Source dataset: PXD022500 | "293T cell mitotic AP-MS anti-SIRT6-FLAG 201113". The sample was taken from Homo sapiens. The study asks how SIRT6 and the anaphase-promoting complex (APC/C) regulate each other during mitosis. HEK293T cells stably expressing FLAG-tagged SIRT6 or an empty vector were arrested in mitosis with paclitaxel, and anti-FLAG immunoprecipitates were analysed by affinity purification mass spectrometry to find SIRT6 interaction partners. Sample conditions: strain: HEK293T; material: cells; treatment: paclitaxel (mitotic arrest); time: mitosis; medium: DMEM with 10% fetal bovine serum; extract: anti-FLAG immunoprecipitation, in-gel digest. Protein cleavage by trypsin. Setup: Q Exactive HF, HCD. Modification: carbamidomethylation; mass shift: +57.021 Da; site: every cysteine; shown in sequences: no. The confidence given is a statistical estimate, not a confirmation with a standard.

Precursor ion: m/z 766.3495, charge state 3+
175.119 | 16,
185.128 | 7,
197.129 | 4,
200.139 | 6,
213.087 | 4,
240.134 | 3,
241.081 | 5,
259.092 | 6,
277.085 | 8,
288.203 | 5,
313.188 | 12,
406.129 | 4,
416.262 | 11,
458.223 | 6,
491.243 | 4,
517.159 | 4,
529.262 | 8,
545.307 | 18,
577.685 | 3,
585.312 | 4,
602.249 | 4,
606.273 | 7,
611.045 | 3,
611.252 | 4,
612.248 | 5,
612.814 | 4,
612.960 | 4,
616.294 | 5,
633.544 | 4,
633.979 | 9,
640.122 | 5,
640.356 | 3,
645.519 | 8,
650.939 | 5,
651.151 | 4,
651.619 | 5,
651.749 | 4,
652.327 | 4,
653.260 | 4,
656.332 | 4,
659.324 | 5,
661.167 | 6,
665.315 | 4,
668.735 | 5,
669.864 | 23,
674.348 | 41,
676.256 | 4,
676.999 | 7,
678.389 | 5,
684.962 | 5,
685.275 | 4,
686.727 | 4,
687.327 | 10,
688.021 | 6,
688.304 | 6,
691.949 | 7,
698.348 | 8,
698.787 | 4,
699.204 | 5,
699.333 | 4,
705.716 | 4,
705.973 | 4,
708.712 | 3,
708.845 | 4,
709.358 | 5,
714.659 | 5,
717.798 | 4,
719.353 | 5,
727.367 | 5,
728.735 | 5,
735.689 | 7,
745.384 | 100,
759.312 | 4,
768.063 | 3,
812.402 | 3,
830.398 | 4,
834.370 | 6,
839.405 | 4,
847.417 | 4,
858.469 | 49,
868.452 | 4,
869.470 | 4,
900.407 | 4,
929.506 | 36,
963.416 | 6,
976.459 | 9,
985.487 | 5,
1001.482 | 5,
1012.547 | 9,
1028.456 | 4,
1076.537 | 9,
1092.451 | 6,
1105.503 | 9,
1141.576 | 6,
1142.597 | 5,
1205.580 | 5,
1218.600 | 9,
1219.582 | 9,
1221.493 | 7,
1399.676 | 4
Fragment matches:
| m/z | ion |
|---|---|
| 175.119 | y1 |
| 185.128 | internal AL |
| 200.139 | b2 |
| 241.081 | internal EE-18 |
| 259.092 | internal EE |
| 277.085 | internal M(+15.99)E |
| 288.203 | y2 |
| 406.129 | internal M(+15.99)EE |
| 416.262 | y3 |
| 458.223 | b4 |
| 529.262 | b5 |
| 545.307 | y4 |
| 602.249 | b11-18(2+) |
| 611.252 | b11(2+) |
| 616.294 | b6 |
| 656.332 | y5-18 |
| 674.348 | y5 |
| 676.256 | b12-17(2+) |
| 687.327 | b7 |
| 727.367 | y6-18 |
| 745.384 | y6 |
| 834.370 | b8 |
| 858.469 | y7 |
| 929.506 | y8 |
| 963.416 | b9 |
| 1012.547 | y9-64 |
| 1028.456 | b10-64 |
| 1076.537 | y9 |
| 1092.451 | b10 |
| 1205.580 | y10 |
| 1221.493 | b11 |
| 1399.676 | y12-64 |
Possible identities:
#1 AKEEASAM(+15.99)EEEM(+15.99)ALAEEQLR | near certain
Modifications: oxidation on M8 and oxidation on M12 | Calculated monoisotopic mass: 2296.0199 Da | Precursor error: +2.9 ppm | Bond coverage: 17 of 19 | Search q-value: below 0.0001 | Neutral mass: 2296.027 Da